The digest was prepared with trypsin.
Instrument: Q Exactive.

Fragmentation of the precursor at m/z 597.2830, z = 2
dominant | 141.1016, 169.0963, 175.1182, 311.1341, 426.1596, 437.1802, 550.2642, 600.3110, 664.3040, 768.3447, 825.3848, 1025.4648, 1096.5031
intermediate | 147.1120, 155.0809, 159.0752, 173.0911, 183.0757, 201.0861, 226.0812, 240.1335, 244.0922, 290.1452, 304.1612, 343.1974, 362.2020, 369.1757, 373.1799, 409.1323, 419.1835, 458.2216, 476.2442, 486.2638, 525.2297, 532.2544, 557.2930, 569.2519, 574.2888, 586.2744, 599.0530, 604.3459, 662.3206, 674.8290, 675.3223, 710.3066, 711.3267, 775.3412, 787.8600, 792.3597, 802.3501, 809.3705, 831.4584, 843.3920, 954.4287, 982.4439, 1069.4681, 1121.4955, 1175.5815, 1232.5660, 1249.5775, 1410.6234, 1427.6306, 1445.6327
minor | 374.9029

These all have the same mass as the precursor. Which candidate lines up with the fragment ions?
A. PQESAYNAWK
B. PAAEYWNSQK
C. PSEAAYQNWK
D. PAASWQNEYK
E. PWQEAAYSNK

B.

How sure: almost certain, 99%
Fragment matches:
141.1016 a2
147.1120 y1
169.0963 b2
240.1335 b3
362.2020 y3
369.1757 b4
476.2442 y4
662.3206 y5
825.3848 y6
954.4287 y7
1025.4648 y8
1096.5031 y9